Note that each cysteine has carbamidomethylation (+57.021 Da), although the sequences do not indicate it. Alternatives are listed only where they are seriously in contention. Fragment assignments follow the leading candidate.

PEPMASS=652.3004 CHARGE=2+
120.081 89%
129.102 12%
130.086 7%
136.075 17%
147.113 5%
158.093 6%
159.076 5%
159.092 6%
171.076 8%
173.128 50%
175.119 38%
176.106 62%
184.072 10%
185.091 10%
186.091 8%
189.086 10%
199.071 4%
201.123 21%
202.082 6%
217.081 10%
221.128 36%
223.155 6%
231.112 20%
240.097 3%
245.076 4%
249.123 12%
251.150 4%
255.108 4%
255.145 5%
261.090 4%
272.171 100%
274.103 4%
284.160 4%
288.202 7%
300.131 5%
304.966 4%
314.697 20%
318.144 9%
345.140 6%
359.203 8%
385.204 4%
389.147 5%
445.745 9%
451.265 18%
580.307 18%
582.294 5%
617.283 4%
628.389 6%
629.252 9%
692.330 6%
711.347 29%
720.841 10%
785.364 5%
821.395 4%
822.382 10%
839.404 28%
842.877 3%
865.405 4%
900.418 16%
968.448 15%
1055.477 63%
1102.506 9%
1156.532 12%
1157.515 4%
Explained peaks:
175.119 → y1
288.202 → y2
451.265 → y3
580.307 → y4
711.347 → y5
839.404 → y6
968.448 → y7
1055.477 → y8
1156.532 → y9
249.123 → b2
158.093 → y1-17
821.395 → y6-18
822.382 → y6-17
231.112 → b2-18
318.144 → b3-18
221.128 → a2
171.076 → int. TS-18
189.086 → int. TS
199.071 → int. SE-18
217.081 → int. SE
261.090 → int. ME
345.140 → int. SEQ
389.147 → int. EQM
120.081 → imm(F)
136.075 → imm(Y)
Best hit: FTSEQMEYIR (confidence 99%)
Chemical formula: C57H86N14O19S; Intensity explained: 51%; Bonds covered: 9 of 9; From protein: Tip-associated protein (Nxf2, Q4ZGD8); Location: 210-219; Observed mass: 1302.586 Da; Residues whose order the peaks leave open: none

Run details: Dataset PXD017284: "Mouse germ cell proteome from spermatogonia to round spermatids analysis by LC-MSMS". The sample comes from Mus musculus. The sample: material: male germ cells; fraction: fraction 1. Protease: trypsin. Fragmentation was carried out by HCD, with Q Exactive HF as the instrument.